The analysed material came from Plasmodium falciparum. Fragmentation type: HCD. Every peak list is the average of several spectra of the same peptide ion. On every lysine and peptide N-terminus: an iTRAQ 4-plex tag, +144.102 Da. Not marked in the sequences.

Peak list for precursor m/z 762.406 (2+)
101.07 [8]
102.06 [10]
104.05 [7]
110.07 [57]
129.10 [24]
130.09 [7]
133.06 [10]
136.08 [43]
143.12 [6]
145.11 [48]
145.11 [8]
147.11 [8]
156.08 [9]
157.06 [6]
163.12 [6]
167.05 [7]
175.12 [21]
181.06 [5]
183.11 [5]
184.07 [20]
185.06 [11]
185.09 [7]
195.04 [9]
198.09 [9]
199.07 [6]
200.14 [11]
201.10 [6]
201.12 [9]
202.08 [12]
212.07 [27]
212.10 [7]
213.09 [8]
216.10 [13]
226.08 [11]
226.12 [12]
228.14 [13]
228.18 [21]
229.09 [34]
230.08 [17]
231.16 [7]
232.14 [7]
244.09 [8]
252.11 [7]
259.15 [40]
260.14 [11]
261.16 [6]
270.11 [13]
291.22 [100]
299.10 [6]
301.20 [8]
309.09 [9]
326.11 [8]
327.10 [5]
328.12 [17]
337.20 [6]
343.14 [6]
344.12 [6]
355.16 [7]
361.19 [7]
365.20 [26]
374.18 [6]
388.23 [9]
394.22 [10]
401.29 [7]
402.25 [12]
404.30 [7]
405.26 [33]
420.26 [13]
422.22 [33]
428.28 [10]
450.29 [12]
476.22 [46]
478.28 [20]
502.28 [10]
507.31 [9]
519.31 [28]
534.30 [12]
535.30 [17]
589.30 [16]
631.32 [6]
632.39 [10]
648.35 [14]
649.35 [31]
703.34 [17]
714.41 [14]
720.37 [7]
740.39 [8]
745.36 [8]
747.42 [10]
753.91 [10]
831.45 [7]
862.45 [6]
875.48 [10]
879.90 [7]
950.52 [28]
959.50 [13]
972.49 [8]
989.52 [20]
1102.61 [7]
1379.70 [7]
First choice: NYININNNEK (almost certain)
PTMs: only the fixed ones
Elemental formula: C60[13C]6H106N18[15N]2O21
Order not fixed by the main ion series: I5-N6
Peak labels: 291.22 is y1, 420.26 is y2, 534.30 is y3, 648.35 is y4, 875.48 is y6, 989.52 is y7, 1102.61 is y8, 259.15 is b1, 422.22 is b2, 535.30 is b3, 649.35 is b4, 402.25 is y2-H2O, 745.36 is y5-NH3, 231.16 is a1, 394.22 is a2, 507.31 is a3, 753.91 is precursor-NH3^2, 343.14 is int NNN, 102.06 is immonium E, 136.08 is immonium Y, 145.11 is whole tag